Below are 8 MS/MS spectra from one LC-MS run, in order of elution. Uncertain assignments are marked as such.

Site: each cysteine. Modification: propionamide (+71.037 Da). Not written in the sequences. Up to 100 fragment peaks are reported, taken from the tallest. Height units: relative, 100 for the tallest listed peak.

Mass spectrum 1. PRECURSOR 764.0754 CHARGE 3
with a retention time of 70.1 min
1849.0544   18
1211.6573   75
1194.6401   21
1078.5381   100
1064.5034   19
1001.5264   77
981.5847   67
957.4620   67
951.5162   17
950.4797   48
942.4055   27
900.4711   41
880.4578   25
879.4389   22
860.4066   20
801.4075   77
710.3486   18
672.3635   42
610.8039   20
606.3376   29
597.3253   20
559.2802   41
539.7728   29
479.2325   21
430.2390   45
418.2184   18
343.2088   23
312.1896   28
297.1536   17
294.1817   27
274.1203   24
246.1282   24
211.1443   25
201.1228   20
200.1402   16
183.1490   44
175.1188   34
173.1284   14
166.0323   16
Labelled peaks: 175.1188 (y1) | 343.2088 (y3) | 430.2390 (y4) | 559.2802 (y5) | 672.3635 (y6) | 801.4075 (y7) | 900.4711 (y8) | 1001.5264 (y9) | 1211.6573 (y11) | 606.3376 (y11++) | 274.1203 (b2) | 879.4389 (b8) | 950.4797 (b9) | 1078.5381 (b10) | 539.7728 (b10++) | 1194.6401 (y11-NH3) | 597.3253 (y11-H2O++) | 246.1282 (a2) | 173.1284 (internal TV-CO) | 183.1490 (internal PL-CO) | 201.1228 (internal TV) | 211.1443 (internal PL) | 294.1817 (internal PLT-H2O) | 297.1536 (internal AQP) | 312.1896 (internal PLT)
Top hit: CVVQHAGLAQPLTVELESPAR picked at isotope +1
Conf.: 99%
Mods: only the fixed ones
Chemical formula: C99H165N29O31S
Theoretical neutral mass: 2288.1947 Da
Backbone bonds with an ion: 12 of 20
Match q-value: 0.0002
Organism: Bos taurus
Precursor neutral mass: 2289.204 Da (M+1 peak)
Order not fixed by the main ion series: C1-V2, V3-L8, P11-L12, P19-A20

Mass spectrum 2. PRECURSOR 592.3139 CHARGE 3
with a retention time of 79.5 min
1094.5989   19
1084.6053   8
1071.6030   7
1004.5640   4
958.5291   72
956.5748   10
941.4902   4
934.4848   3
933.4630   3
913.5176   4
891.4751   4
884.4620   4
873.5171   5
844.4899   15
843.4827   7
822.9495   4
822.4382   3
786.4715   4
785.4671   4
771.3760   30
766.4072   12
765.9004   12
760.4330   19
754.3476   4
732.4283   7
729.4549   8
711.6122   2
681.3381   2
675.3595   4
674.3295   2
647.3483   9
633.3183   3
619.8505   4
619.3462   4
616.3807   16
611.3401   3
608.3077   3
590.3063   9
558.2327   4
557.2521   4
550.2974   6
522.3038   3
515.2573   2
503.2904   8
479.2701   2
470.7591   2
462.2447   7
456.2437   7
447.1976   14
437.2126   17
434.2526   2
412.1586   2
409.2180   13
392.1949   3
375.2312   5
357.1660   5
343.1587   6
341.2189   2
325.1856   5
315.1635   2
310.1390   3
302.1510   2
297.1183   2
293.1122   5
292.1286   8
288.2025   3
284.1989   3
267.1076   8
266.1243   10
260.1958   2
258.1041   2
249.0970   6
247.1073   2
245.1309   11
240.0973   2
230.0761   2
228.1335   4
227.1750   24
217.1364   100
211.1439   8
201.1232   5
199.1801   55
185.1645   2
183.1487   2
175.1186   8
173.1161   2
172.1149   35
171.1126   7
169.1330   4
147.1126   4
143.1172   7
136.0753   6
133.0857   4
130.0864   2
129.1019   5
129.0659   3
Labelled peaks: 310.1390 (y2) | 447.1976 (y3) | 674.3295 (y5) | 771.3760 (y6) | 884.4620 (y7) | 1094.5989 (y9) | 765.9004 (y13++) | 822.4382 (y14++) | 245.1309 (b2) | 302.1510 (b3) | 681.3381 (b6) | 891.4751 (b8) | 1004.5640 (b9) | 292.1286 (y2-H2O) | 293.1122 (y2-NH3) | 558.2327 (y4-NH3) | 754.3476 (y6-NH3) | 217.1364 (a2) | 284.1989 (internal IGL) | 325.1856 (internal PVQ) | 437.2126 (internal GLEH) | 462.2447 (internal PVQH) | 590.3063 (internal PVQHQ) | 136.0753 (Imm-Y) | 766.4072 (y13++ isotope)
Top hit: MIGLEHPLIPVQHQY
Conf.: 99%
Mods: none
Chemical formula: C82H127N21O21S
Theoretical neutral mass: 1773.9236 Da
Precursor error: -2.1 ppm
Backbone bonds with an ion: 9 of 14
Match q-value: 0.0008
Organism: Bos taurus
Precursor neutral mass: 1773.920 Da
Order not fixed by the main ion series: L4-H6, P7-L8, V11-Q12, Q14-Y15

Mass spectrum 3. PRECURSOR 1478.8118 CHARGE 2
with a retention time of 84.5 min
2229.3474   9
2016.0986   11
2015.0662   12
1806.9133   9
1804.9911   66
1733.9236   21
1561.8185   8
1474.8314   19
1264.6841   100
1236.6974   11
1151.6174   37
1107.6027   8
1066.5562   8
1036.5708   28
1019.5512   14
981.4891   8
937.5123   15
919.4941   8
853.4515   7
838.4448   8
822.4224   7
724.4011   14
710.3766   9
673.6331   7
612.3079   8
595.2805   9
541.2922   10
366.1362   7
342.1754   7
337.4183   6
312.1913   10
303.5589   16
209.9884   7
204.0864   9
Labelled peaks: 724.4011 (b8) | 981.4891 (b10) | 1151.6174 (b12) | 1264.6841 (b13) | 1474.8314 (b15) | 1733.9236 (b18) | 1804.9911 (b19) | 1036.5708 (y10-H2O) | 1236.6974 (a13) | 312.1913 (internal PLT) | 342.1754 (internal NQV)
Top hit: KPTGGPSVQEGLLPISTAAPLTLGNNQVVP picked at isotope +1
Conf.: 55%
Precursor neutral mass: 2955.609 Da (M+1 peak)

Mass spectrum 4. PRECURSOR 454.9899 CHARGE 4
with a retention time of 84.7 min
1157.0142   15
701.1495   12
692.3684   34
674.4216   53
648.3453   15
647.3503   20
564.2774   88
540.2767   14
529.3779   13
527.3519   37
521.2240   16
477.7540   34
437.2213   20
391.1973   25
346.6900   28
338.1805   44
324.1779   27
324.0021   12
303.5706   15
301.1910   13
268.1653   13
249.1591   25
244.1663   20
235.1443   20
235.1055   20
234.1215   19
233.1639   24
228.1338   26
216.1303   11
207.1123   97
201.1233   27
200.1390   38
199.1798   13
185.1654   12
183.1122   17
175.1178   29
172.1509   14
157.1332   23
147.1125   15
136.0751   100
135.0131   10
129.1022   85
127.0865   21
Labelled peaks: 175.1178 (y1) | 338.1805 (y2) | 564.2774 (y4) | 692.3684 (y5) | 346.6900 (y5++) | 477.7540 (y7++) | 228.1338 (b2) | 391.1973 (b3) | 200.1390 (a2) | 521.2240 (internal YLED) | 136.0751 (Imm-Y)
Top hit: NIYLEDIYVKPEYR picked at isotope +2
Conf.: 99%
Mods: none
Chemical formula: C85H127N19O25
Theoretical neutral mass: 1813.9251 Da
Backbone bonds with an ion: 7 of 13
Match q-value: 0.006
Organism: Bos taurus
Precursor neutral mass: 1815.930 Da (M+2 peak)
Order not fixed by the main ion series: N1-I2, L4-I7, Y8-V9, P11-E12

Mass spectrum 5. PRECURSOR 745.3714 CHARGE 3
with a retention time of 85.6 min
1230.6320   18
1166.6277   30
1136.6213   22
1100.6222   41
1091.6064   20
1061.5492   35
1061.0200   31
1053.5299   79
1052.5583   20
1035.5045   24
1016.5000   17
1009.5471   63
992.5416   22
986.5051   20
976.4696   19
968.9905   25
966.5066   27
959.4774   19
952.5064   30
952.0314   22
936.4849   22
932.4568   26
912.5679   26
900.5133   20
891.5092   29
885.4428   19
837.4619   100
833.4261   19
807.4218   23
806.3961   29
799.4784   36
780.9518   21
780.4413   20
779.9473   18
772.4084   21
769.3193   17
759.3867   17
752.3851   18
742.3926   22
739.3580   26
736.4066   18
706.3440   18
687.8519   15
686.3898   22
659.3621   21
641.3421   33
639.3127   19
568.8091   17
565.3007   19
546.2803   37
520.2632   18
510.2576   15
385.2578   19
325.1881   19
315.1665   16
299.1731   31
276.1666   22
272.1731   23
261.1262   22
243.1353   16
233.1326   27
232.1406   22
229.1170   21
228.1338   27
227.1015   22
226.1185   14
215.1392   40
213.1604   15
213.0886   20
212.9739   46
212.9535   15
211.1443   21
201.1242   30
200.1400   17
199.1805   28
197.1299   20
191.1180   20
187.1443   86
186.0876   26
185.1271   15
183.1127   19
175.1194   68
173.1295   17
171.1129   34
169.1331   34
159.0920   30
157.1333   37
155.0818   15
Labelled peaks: 175.1194 (y1) | 641.3421 (y5) | 837.4619 (y7) | 966.5066 (y8) | 1053.5299 (y9) | 1166.6277 (y10) | 171.1129 (b2) | 299.1731 (b3) | 739.3580 (precursor-NH3+++)
Top hit: IGQEM(+15.99)VQQHLSEPVATFFR picked at isotope +1
Conf.: 60%
Alternatives: IGQEM(+15.99)VQ(+0.98)QHLSEPVATFFR, probability 15%; IGQEM(+15.99)VQQ(+0.98)HLSEPVATFFR, probability 10%
Deamidation and a 13C precursor both add about 1 Da.
Organism: Bos taurus
Precursor neutral mass: 2233.092 Da (M+1 peak)

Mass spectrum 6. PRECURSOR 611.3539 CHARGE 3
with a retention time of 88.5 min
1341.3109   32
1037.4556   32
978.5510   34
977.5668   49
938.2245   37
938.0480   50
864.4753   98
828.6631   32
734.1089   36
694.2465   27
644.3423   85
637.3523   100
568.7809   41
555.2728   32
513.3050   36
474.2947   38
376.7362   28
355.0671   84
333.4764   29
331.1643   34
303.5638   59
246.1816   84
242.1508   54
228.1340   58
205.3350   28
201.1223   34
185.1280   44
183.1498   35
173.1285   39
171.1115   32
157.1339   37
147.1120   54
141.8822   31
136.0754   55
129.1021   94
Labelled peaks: 147.1120 (y1) | 246.1816 (y2) | 474.2947 (y4) | 637.3523 (y5) | 864.4753 (y7) | 977.5668 (y8) | 185.1280 (b2) | 513.3050 (b5) | 644.3423 (b6) | 129.1021 (y1-H2O) | 157.1339 (a2) | 173.1285 (internal SL-CO) | 201.1223 (internal SL) | 228.1340 (internal LN) | 242.1508 (internal LQ) | 136.0754 (Imm-Y)
Top hit: IASLQMPLLNLYLDVK picked at isotope +1
Conf.: 99%
Mods: none
Chemical formula: C85H143N19O23S
Theoretical neutral mass: 1830.0325 Da
Backbone bonds with an ion: 9 of 15
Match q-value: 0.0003
Organism: Bos taurus
Precursor neutral mass: 1831.040 Da (M+1 peak)
Order not fixed by the main ion series: I1-A2, S3-Q5, P7-L8, N10-L11, L13-D14

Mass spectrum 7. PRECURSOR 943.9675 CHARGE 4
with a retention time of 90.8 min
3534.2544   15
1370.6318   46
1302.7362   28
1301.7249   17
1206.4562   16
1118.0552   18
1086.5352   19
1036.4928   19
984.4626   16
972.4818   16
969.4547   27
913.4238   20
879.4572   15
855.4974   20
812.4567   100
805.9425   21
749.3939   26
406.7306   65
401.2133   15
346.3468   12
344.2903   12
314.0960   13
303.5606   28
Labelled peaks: 812.4567 (y7) | 406.7306 (y7++) | 749.3939 (y14++) | 805.9425 (y15++) | 879.4572 (y16++) | 1118.0552 (y20++) | 969.4547 (b9) | 314.0960 (b3-H2O)
Top hit: DSEPDLAQLLVDQIYENAM(+15.99)ITAGLIDDPRPMVGR picked at isotope +1
Conf.: 50%
Alternatives: DSEPDLAQLLVDQIYEN(+0.98)AM(+15.99)ITAGLIDDPRPMVGR, probability 5%
Deamidation and a 13C precursor both add about 1 Da.
Precursor neutral mass: 3771.841 Da (M+1 peak)

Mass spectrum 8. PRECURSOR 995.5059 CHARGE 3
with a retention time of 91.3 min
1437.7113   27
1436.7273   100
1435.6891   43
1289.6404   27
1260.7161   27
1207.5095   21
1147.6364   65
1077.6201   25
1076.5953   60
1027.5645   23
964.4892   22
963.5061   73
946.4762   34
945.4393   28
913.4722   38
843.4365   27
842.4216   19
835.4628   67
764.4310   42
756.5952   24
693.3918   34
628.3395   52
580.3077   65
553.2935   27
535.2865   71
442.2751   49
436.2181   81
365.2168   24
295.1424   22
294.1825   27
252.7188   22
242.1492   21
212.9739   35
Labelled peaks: 294.1825 (y2) | 365.2168 (y3) | 580.3077 (y5) | 693.3918 (y6) | 764.4310 (y7) | 835.4628 (y8) | 963.5061 (y9) | 1076.5953 (y10) | 1147.6364 (y11) | 1260.7161 (y12) | 1435.6891 (y27++) | 1207.5095 (b11) | 946.4762 (y9-NH3) | 1289.6404 (y24-NH3++) | 945.4393 (b9-H2O) | 242.1492 (internal QL)
Top hit: IMSGNM(+15.99)TLVDELSGMQLAIQAAISQAFK picked at isotope +1
Conf.: 50%
Alternatives: IM(+15.99)SGNMTLVDELSGMQLAIQAAISQAFK picked at isotope +1, probability 30%; IMSGNMTLVDELSGM(+15.99)QLAIQAAISQAFK picked at isotope +1, probability 10%
The doubt is over which residue is modified.
Organism: Bos taurus
Precursor neutral mass: 2983.496 Da (M+1 peak)

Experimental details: The sample was prepared from Bos taurus. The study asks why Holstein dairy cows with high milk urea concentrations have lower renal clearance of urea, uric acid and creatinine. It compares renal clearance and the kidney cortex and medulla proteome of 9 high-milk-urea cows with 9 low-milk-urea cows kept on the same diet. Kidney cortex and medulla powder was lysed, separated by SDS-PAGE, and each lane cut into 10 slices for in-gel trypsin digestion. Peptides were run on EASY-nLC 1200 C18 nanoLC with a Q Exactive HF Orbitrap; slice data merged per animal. The sample: strain: German Holstein; material: kidney cortex and medulla; medium: total mixed ration, 15% crude protein. Proteins were subjected to digestion with trypsin. These spectra were measured on Q Exactive HF.